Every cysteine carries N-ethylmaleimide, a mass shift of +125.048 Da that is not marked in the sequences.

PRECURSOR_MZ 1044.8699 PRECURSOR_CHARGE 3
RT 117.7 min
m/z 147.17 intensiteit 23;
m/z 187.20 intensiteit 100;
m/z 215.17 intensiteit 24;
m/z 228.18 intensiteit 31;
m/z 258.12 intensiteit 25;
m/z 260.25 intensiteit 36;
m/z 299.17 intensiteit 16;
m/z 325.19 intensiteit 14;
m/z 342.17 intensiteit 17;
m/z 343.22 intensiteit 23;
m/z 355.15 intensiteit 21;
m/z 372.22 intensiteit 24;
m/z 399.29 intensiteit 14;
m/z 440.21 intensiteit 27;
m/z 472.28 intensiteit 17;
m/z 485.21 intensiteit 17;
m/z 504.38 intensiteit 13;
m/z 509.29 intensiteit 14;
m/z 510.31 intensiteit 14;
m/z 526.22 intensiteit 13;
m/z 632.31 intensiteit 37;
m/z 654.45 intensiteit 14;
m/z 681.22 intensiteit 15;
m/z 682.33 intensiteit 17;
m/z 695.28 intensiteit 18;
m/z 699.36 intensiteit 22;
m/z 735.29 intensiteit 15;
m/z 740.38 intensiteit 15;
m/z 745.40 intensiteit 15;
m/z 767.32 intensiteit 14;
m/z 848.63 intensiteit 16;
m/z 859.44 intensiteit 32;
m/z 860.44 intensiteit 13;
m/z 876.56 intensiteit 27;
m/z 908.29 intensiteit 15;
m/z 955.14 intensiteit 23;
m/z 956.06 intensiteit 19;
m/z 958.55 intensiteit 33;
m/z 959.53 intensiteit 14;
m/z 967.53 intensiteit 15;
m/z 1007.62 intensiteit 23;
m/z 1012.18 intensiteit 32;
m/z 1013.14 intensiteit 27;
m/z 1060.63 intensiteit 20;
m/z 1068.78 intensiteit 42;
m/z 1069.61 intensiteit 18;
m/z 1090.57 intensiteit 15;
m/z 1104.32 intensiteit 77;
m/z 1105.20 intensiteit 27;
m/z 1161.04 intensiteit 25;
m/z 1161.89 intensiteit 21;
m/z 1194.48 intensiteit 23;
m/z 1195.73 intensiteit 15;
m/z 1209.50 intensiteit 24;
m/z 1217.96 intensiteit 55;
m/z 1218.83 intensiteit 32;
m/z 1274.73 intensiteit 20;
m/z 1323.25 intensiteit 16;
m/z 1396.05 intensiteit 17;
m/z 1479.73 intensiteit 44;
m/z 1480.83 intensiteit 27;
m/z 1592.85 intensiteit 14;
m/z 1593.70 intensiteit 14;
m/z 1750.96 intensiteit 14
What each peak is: 147.17 -> y1 +K; 260.25 -> y2 +L; 504.38 -> y4 +ED; 632.31 -> y6 +GA; 745.40 -> y7 +I; 859.44 -> y8 +N; 958.55 -> y9 +V; 1479.73 -> y13; 740.38 -> y13^2+; 1592.85 -> y14 +I; 1750.96 -> y16 +SA; 955.14 -> y18^2+ +SA; 1012.18 -> y19^2+ +N; 1068.78 -> y20^2+ +L; 1104.32 -> y21^2+ +A; 1161.04 -> y22^2+ +L; 1217.96 -> y23^2+ +N; 1396.05 -> y26^2+ +ENL; 215.17 -> b2 +TI; 343.22 -> b3 +Q; 472.28 -> b4 +E; 699.36 -> b6 +NL; 735.29 -> b14^2+; 325.19 -> b3-18; 682.33 -> b6-17; 187.20 -> a2; 1194.48 -> b22^2+ or y11; 860.44 -> y8 13C; 959.53 -> y9 13C; 1480.83 -> y13 13C; 1593.70 -> y14 13C
Best hit: TIQENLNLALNSASAIGCHVVNIGAEDLK (confidence 0.99)
Modifications: only the fixed ones; Elemental formula: C134H222N38O46S; Mass error: -1.4 ppm; Intensity explained: 58%; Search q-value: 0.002; Precursor neutral mass: 3131.588 Da; Specificity: one end was not made by the enzyme

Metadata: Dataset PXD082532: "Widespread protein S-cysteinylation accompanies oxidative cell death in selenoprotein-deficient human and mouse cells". Species in the dataset: Homo sapiens and Mus musculus. In situ TCA precipitation, lysis with NEM thiol blocking, acetone re-precipitation, in-gel trypsin digestion; C18 nanoLC 130-min gradient, Orbitrap Fusion Lumos with FAIMS (-40/-55/-70 V), DDA with HCD and ion-trap MS2. Sample conditions: extract: in-gel tryptic digest. Digestion protease: trypsin. Fragmentation by HCD; spectra measured on Orbitrap Fusion Lumos. Fragment m/z values are accurate only to about 0.5.